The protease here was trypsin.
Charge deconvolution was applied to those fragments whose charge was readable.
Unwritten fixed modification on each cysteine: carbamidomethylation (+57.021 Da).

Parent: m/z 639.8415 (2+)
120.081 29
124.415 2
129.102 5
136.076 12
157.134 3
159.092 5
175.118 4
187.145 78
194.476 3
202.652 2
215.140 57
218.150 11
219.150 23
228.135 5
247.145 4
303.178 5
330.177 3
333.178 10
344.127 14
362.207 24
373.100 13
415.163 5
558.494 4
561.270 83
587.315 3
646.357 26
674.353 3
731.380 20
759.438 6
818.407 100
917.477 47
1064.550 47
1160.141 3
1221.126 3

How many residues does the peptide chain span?
Length: 12 residues.

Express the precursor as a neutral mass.
A neutral mass of 1277.668 Da follows from (m/z − 1.00728) × 2.

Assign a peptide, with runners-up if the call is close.
TLFVSGLPMDAK
Assignment confidence: confident
Next best: none found

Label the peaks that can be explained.
120.081 F immonium
129.102 y1-H2O
187.145 a2
215.140 b2
218.150 y2
219.150 internal FV-CO
247.145 internal FV
333.178 y3
344.127 internal PMD
362.207 b3
415.163 internal PMDA
561.270 y5
587.315 b6-H2O
674.353 y6
731.380 y7
818.407 y8
917.477 y9
1064.550 y10

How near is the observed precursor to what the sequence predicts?
-0.4 ppm, based on a calculated m/z of 639.8418.